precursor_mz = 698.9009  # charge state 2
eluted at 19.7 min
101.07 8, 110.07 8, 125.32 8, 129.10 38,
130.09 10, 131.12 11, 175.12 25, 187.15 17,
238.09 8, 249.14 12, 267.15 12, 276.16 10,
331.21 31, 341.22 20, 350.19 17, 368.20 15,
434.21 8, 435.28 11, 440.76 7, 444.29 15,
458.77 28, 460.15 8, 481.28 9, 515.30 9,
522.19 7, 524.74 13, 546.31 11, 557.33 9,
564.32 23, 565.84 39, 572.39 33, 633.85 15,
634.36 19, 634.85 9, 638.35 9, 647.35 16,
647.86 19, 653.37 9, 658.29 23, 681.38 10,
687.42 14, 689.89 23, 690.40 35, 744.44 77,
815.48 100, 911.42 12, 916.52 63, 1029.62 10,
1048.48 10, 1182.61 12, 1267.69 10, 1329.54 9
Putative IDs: unidentified

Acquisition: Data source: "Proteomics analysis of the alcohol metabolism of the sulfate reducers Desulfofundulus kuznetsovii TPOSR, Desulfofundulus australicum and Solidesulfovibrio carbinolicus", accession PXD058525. Experimental condition: material: cells; genotype: wild type; treatment: electron donor: methanol; dose: 20 mM; medium: sulfate basal medium with cobalt and vitamin B12; time: mid-exponential phase. Proteolytic enzyme: trypsin. The spectra come from Orbitrap Exploris 480, and fragmentation was by HCD.